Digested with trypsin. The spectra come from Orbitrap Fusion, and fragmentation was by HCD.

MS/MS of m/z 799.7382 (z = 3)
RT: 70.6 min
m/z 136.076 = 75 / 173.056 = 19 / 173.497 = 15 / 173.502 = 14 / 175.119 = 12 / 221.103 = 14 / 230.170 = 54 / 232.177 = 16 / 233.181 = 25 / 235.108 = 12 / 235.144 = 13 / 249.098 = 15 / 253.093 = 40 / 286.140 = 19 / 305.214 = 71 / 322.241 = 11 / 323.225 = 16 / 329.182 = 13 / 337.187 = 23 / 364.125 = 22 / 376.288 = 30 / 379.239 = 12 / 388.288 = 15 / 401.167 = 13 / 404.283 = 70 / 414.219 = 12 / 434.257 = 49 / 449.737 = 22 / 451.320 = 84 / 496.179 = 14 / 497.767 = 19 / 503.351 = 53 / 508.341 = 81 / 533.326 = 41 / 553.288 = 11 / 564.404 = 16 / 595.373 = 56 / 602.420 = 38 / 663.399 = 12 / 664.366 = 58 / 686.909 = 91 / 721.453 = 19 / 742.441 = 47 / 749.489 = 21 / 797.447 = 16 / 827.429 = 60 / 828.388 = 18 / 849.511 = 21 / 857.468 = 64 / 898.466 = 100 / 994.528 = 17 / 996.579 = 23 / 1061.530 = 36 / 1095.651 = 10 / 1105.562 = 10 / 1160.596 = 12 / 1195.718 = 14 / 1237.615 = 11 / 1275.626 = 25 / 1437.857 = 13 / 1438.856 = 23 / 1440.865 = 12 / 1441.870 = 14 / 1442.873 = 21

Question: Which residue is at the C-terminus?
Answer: K (lysine).

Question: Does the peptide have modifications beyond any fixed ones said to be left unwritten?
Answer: Yes: a TMTpro tag on the N-terminus and a TMTpro tag on K15.

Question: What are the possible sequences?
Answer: (tmtpro)-EVMYAYVDQHDFSGK(tmtpro), 99%

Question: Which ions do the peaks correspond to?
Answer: {"immonium Y": 136.076, "internal YA": 235.108, "internal HD": 253.093, "whole tag": 305.214, "b1": 434.257, "y1": 451.320, "internal DQHD": 496.179, "y6^2+": 497.767, "y2": 508.341, "b2": 533.326, "y7-17^2+": 553.288, "y3": 595.373, "b3": 664.366, "y4": 742.441, "b4": 827.429, "b11^2+": 828.388, "y5": 857.468, "b5": 898.466, "y6": 994.528, "b6": 1061.530, "y7-17": 1105.562, "b7": 1160.596, "y8": 1237.615, "b8": 1275.626}

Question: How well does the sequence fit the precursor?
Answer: Calc. m/z 799.7395, error -1.7 ppm.

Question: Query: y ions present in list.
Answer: y1, y2, y3, y4, y5, y6 and y8.

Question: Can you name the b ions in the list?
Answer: b1, b2, b3, b4, b5, b6, b7, b8 and b11.